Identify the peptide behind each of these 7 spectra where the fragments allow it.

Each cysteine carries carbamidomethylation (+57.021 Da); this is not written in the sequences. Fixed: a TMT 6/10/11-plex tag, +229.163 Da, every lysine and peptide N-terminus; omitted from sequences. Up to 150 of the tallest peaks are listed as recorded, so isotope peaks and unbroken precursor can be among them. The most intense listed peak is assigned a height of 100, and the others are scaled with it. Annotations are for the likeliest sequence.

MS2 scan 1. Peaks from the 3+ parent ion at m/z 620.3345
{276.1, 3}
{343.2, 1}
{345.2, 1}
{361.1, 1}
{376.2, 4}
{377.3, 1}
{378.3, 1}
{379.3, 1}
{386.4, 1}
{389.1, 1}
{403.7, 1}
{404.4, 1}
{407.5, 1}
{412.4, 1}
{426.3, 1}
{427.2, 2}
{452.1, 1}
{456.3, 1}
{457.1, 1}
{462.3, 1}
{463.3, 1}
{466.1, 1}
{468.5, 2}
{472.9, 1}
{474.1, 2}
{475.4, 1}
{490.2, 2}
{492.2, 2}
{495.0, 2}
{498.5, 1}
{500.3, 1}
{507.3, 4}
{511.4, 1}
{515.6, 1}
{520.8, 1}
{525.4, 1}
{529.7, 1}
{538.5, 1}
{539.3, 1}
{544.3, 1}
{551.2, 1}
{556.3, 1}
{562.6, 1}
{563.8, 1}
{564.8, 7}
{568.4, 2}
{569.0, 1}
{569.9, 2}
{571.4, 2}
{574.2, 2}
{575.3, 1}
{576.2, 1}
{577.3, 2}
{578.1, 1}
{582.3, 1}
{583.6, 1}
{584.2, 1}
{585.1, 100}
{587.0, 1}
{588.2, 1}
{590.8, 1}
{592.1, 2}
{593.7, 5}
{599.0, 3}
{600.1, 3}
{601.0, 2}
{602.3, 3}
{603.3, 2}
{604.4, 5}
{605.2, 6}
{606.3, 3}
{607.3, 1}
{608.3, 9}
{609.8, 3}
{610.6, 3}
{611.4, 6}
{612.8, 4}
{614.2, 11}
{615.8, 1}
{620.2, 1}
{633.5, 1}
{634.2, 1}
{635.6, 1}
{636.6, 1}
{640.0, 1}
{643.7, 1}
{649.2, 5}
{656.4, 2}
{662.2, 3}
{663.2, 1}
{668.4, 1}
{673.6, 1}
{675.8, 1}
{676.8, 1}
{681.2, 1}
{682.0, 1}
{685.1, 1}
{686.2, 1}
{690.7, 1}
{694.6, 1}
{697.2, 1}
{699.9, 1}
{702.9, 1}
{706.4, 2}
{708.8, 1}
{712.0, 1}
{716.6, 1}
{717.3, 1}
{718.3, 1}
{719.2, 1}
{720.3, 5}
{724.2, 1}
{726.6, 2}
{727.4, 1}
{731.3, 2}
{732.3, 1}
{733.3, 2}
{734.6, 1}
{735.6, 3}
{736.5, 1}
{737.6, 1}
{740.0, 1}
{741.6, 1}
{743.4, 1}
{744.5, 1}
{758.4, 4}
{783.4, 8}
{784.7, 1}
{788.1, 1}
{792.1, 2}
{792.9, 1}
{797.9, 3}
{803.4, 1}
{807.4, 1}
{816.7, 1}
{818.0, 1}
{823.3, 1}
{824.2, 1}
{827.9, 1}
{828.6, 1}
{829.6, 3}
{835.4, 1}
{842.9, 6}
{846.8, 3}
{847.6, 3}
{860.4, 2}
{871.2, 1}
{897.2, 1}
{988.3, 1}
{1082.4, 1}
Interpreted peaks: y2 +TR = 276.1, y4 +TL = 490.2, y7 +ELQ = 860.4, y13++ = 735.6, b3 +CPS = 574.2, b5 +PS = 758.4, b8++ +LQE = 564.8, precursor-H2O+++ = 614.2, b3 M+1 = 575.3
Candidates, best first:
1. CPSPSLQELQTLTR (90%)
Organism: Mus musculus

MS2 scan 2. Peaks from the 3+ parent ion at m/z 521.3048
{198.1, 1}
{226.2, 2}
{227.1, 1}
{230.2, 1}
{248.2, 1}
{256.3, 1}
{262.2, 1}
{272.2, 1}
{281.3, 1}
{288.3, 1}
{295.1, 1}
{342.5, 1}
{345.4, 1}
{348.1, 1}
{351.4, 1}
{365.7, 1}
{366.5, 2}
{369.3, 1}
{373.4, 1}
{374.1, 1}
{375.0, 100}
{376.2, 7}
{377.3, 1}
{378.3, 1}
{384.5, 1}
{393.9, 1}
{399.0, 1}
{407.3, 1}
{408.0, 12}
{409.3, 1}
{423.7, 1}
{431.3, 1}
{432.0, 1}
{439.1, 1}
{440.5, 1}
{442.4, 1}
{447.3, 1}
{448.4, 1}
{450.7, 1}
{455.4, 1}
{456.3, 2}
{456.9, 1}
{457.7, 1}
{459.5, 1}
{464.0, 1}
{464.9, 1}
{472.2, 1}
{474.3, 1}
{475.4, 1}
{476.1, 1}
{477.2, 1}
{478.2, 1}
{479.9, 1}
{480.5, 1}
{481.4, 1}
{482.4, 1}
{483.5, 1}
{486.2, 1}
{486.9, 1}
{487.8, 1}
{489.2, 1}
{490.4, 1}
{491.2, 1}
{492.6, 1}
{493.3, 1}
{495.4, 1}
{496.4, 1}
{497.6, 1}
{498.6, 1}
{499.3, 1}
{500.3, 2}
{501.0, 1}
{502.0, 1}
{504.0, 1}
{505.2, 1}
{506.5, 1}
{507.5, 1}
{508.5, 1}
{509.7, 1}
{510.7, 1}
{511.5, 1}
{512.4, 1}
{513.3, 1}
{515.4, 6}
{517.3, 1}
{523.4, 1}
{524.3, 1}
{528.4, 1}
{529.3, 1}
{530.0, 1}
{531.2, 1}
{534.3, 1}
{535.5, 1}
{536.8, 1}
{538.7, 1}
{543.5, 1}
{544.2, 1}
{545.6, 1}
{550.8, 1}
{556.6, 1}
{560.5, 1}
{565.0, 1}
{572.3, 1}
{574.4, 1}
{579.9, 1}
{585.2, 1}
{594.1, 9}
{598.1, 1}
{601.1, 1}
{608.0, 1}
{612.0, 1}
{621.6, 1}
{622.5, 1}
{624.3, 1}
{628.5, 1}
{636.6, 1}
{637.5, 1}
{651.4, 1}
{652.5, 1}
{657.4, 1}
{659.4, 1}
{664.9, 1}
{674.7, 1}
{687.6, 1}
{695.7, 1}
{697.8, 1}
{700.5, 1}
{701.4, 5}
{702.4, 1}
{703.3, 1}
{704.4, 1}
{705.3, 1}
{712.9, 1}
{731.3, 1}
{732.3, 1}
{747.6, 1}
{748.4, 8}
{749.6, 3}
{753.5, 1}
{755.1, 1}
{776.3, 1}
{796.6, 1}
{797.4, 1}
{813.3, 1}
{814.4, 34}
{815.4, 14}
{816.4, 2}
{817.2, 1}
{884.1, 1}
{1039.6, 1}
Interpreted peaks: y4 = 748.4, y4++ = 375.0, b5 = 701.4, b6 +I = 814.4, b6++ = 408.0, b9++ +PQF = 594.1, b5 M+1 = 702.4, y4 M+1 = 749.6, b6 M+1 = 815.4
Candidates, best first:
1. SPTGEIPQFK (99%)
Organism: Mus musculus

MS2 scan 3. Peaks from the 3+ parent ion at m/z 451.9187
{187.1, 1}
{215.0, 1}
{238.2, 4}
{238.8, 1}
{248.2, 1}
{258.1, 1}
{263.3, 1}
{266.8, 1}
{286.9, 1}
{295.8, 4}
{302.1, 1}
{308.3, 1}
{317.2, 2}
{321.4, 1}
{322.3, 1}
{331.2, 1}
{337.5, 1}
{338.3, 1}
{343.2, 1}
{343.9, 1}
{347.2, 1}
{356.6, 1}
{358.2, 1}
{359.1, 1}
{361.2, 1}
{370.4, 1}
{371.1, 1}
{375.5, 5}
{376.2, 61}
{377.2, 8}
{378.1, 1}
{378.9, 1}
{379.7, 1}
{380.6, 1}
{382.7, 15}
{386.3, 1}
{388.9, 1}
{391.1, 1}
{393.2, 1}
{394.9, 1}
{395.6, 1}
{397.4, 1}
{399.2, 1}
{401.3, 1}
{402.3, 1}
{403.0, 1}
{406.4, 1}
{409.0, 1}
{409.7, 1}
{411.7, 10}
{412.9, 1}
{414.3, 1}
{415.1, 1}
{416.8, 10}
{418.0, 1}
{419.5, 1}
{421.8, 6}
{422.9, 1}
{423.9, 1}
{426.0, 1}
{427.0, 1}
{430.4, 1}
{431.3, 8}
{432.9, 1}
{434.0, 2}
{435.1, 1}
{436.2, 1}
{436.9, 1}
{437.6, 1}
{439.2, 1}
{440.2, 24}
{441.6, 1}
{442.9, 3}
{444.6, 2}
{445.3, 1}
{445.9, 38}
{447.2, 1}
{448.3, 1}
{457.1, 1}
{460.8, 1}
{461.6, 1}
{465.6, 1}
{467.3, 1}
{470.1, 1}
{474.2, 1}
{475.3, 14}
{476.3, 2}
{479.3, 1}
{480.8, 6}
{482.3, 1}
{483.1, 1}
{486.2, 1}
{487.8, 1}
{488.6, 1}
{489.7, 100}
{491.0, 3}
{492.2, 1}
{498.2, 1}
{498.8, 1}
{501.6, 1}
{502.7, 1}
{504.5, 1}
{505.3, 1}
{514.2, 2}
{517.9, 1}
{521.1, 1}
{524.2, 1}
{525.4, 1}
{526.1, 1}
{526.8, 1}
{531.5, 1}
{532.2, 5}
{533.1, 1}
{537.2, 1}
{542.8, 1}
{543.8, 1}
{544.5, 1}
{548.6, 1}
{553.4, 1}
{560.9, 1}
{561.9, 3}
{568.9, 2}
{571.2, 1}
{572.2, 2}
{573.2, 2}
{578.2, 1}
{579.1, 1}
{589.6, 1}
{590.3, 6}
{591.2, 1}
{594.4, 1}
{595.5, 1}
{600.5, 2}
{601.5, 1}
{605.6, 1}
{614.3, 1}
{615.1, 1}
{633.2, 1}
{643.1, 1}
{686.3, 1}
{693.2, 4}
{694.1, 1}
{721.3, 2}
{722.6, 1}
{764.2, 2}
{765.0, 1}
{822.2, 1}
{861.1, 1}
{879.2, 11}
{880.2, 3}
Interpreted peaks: y1 +K = 376.2, y2 +V = 475.3, y2++ = 238.2, y3 +D = 590.3, y3++ = 295.8, b3 +GGF = 491.0, b5 +SD = 693.2, b6 +A = 764.2, b6++ = 382.7, b7 +D = 879.2, b7++ = 440.2, b8++ +V = 489.7, y3-H2O = 572.2, b7-H2O++ = 431.3, b8-H2O++ = 480.8, precursor-H2O+++ = 445.9, y1 M+1 = 377.2, y2 M+1 = 476.3, b3 M+1 = 492.2, y3 M+1 = 591.2, b5 M+1 = 694.1, b6 M+1 = 765.0, b7 M+1 = 880.2
Candidates, best first:
1. GGFSDADVK (99%)
Organism: Mus musculus

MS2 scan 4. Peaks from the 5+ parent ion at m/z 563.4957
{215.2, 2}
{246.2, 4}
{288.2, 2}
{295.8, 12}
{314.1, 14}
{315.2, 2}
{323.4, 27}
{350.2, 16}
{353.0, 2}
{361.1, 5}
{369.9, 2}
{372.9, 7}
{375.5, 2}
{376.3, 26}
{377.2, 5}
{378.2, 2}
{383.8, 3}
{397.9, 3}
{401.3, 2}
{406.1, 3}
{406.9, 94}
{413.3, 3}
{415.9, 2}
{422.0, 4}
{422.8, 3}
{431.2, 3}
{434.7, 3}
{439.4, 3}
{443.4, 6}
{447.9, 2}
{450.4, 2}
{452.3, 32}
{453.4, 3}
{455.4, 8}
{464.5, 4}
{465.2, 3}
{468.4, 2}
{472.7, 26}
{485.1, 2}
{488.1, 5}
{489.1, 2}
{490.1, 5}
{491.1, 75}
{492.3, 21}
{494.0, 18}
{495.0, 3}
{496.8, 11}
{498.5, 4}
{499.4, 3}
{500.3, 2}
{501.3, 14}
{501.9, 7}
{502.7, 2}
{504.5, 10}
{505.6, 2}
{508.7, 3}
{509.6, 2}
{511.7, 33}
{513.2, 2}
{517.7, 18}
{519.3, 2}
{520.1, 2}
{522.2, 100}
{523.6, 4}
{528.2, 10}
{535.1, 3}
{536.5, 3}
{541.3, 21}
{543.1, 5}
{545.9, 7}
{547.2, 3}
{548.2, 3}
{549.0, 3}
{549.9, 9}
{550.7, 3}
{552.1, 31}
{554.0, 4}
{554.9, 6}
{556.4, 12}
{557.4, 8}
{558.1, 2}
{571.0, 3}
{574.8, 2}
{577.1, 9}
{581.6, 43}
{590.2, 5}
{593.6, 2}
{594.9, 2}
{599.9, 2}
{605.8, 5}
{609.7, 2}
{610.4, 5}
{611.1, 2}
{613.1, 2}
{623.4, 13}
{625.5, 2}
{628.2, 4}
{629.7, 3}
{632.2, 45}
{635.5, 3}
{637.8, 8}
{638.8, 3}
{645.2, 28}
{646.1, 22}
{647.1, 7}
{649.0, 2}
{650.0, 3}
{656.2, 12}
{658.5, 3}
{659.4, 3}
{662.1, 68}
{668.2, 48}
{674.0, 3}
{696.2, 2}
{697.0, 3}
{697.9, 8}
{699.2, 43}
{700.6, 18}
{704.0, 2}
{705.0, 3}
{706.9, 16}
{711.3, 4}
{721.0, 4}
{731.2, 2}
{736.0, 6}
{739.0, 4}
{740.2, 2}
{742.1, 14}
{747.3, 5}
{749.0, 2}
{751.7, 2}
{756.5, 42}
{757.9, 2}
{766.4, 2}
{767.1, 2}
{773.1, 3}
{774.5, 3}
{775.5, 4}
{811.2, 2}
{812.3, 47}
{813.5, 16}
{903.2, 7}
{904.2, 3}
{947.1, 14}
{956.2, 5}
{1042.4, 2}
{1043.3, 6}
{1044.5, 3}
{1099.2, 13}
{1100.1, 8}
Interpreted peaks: y1 +K = 376.3, y2 +D = 491.1, y3 +V = 590.2, y6++ +PTD = 452.3, b3 +AIV = 513.2, b4 +D = 628.2, b5 +A = 699.2, b5++ = 350.2, b6 +L = 812.3, b16-H2O++ = 947.1, y8++ or b9++ = 552.1, y9++ or b10++ = 632.2, y1 M+1 = 377.2, y2 M+1 = 492.3, b6 M+1 = 813.5
Candidates, best first:
1. AIVDALPPPCESACSLPTDVDK (99%)
Organism: Mus musculus

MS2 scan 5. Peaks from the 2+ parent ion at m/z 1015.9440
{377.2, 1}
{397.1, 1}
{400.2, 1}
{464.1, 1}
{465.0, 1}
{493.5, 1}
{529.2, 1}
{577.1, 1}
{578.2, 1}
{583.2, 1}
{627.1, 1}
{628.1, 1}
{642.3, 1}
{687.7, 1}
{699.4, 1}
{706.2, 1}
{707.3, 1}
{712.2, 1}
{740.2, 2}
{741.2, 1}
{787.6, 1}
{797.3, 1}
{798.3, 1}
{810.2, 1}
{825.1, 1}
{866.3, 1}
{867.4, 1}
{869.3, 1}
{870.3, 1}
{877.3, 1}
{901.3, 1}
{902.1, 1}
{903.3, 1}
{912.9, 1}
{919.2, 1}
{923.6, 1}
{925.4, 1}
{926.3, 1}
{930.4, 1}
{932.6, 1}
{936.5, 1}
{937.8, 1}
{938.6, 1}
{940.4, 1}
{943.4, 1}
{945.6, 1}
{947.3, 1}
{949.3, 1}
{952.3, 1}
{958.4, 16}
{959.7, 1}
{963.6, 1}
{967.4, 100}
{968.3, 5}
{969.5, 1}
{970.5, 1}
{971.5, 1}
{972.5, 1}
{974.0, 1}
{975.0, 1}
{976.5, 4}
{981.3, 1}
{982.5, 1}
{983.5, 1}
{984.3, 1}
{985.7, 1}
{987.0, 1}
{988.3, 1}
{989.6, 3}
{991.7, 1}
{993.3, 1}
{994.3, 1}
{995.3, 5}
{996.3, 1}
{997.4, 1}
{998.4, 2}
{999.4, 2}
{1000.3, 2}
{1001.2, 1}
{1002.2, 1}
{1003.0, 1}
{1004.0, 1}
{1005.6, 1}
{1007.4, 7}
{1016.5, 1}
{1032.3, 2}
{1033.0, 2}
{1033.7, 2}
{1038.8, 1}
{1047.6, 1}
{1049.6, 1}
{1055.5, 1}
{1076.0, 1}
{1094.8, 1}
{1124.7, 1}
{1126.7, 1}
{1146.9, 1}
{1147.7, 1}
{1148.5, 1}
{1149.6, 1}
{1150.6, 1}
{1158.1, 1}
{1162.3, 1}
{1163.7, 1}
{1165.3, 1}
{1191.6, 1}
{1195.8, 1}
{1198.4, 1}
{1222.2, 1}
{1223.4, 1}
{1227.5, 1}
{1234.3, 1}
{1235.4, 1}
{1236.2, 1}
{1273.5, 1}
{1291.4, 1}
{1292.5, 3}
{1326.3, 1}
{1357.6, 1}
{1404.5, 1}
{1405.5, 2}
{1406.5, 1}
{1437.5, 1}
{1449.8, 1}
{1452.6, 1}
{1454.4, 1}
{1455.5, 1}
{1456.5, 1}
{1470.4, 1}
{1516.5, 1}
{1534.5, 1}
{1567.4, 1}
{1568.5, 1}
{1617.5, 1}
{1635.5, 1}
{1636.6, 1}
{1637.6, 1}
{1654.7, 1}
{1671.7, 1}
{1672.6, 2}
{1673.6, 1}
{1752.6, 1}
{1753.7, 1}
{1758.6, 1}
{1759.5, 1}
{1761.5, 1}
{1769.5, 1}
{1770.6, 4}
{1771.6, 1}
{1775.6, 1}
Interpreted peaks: b7 = 999.4, precursor-H3PO4++ = 967.4, b7 M+1 = 1000.3
Candidates, best first:
1. S[Phospho]TELGSDYYELSDSR (50%)
2. ST[Phospho]ELGSDYYELSDSR (35%)
Same sequence; the site is what is uncertain.
Organism: Mus musculus

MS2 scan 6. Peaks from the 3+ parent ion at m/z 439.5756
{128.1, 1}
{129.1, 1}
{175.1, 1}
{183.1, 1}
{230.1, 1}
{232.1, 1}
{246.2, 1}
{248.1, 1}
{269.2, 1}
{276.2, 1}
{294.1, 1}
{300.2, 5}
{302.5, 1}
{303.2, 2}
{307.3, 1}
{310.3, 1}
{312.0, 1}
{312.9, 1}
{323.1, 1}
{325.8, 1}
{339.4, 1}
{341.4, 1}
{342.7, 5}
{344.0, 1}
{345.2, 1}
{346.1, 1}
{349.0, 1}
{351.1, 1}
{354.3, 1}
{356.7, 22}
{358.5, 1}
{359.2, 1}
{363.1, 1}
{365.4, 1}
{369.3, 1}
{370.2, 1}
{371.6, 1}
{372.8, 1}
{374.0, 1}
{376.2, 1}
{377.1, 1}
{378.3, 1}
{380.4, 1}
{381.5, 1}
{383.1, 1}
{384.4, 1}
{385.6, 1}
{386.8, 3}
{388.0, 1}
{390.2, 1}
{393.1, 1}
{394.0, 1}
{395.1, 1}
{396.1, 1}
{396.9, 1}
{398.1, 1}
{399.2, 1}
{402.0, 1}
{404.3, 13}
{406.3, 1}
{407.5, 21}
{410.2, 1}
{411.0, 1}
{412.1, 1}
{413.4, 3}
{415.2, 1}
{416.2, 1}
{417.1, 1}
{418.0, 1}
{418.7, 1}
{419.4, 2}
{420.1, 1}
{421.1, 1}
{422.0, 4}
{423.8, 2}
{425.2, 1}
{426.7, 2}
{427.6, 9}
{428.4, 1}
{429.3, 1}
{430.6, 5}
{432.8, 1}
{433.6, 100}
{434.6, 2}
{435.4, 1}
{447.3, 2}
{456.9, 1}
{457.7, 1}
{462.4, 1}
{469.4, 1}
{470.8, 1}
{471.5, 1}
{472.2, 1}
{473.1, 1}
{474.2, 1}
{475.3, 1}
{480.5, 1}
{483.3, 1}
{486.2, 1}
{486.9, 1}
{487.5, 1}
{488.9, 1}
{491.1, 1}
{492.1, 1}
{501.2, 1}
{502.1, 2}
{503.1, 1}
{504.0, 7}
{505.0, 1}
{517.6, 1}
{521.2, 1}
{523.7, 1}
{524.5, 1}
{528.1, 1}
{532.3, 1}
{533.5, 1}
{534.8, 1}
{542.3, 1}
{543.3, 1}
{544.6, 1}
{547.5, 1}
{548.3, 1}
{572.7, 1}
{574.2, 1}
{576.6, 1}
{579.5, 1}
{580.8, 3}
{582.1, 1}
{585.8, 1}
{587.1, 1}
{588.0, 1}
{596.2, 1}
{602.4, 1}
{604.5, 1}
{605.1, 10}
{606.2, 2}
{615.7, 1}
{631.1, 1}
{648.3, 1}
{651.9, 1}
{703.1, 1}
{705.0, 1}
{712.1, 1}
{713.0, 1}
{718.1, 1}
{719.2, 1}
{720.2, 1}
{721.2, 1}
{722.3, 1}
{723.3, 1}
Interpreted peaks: y4 = 447.3, y5 +G = 504.0, y6 +T = 605.1, y6++ = 303.2, b3 +SGQ = 502.1, b5++ +PL = 356.7, b6++ +T = 407.5, b7-H2O++ = 426.7, precursor-H2O+++ = 433.6, y5 M+1 = 505.0, y6 M+1 = 606.2
Candidates, best first:
1. SGQPLTGTNGR (90%)
Organism: Mus musculus

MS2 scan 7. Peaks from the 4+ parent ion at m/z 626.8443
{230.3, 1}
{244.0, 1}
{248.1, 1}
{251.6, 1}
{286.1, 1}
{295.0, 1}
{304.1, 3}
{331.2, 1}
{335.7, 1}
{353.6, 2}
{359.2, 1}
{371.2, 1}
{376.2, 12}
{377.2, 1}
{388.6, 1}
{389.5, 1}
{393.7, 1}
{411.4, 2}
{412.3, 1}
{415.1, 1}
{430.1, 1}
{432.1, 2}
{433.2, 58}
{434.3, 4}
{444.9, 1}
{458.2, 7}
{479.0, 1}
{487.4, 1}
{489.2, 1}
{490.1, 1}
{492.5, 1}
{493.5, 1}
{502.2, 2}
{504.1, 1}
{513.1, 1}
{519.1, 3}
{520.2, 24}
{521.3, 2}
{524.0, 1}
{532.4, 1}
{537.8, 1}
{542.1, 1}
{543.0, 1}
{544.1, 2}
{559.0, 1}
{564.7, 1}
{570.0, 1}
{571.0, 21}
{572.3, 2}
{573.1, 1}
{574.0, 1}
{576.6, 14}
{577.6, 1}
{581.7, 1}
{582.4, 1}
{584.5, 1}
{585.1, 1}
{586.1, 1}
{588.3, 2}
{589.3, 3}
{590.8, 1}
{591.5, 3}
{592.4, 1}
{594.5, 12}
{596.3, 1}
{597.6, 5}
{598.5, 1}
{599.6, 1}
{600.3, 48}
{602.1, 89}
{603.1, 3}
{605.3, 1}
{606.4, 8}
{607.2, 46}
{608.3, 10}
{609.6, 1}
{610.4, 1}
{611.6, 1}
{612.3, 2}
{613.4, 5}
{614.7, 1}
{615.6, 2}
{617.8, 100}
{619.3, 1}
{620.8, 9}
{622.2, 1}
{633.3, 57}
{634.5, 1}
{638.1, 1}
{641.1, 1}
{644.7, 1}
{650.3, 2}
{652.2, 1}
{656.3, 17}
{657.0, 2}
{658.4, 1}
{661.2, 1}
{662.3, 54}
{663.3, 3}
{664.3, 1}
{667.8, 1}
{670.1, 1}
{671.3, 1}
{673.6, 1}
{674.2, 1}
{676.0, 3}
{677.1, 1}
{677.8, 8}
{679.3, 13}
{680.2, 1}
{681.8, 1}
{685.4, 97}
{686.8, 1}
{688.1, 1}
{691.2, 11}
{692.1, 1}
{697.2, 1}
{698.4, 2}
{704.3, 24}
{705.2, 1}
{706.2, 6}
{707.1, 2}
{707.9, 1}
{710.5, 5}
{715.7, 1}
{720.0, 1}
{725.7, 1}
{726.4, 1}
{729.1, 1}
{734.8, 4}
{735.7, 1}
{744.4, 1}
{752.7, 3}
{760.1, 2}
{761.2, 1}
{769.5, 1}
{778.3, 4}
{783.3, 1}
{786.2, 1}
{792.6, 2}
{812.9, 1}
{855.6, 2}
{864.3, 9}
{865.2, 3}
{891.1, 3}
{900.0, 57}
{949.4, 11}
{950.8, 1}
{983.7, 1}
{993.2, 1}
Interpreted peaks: y1 +K = 376.2, y2 +G = 433.2, y3 +S = 520.2, y4 +S = 607.2, y4++ = 304.1, y5++ +V = 353.6, y8 +GDA = 949.4, y12++ = 633.3, b4++ = 458.2, b7++ +PEV = 620.8, b8++ +N = 677.8, b10++ +GG = 734.8, b11++ +S = 778.3, b13++ +GD = 864.3, b14++ +A = 900.0, y4-H2O = 589.3, y1 M+1 = 377.2, y2 M+1 = 434.3, y3 M+1 = 521.3, y4 M+1 = 608.3
Candidates, best first:
1. AKQEPEVNGGSGDAVSSGK (99%)
Organism: Mus musculus

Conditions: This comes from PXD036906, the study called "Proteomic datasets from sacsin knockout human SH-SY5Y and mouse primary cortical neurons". Sample: Mus musculus. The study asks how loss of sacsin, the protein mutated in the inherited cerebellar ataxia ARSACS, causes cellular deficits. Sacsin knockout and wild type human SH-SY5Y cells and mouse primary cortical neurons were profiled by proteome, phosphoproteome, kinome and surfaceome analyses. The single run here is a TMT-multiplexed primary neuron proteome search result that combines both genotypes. Protease used: trypsin. The technique used to fragment the peptides was CID. Expect fragment mass errors of up to 0.5 m/z.